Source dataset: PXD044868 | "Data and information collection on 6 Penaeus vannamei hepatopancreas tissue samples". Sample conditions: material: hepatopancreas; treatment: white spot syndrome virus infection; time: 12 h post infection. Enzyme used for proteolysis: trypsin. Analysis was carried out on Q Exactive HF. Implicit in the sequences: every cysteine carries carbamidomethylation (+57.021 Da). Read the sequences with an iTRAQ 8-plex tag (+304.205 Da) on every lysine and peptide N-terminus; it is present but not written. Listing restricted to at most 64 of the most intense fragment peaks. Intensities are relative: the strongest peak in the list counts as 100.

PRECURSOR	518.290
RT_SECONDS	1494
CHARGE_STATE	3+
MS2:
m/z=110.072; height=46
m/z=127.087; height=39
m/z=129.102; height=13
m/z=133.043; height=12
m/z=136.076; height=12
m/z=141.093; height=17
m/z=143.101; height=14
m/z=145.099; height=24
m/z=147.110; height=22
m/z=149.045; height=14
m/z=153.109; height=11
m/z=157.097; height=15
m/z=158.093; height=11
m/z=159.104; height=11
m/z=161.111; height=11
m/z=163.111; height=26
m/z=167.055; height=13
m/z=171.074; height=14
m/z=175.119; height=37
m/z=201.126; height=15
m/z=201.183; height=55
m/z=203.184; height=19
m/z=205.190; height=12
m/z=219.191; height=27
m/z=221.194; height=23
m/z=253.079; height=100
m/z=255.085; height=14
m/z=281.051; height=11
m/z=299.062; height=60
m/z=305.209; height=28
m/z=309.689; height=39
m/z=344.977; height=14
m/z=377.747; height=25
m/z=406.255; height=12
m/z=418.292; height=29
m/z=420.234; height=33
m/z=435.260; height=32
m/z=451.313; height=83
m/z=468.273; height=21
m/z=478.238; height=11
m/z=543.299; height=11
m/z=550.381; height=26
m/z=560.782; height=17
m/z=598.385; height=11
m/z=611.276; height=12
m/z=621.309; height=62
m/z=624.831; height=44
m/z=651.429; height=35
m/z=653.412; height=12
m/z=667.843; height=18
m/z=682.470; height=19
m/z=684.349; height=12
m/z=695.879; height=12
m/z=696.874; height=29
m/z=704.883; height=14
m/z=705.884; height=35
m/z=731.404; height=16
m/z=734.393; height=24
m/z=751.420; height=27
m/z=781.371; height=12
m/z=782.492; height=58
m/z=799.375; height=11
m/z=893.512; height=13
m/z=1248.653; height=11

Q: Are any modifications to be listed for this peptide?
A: No, nothing to report.

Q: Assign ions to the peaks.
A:
mz,ion
451.31,y1
598.39,y2
377.75,y3 2+
435.26,y4 2+
543.30,y6 2+
468.27,b1
684.35,b3
799.38,b4
478.24,b5 2+
781.37,b4-H2O
136.08,Imm-Y

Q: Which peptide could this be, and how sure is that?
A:
#1 YSEDRFK - 0.98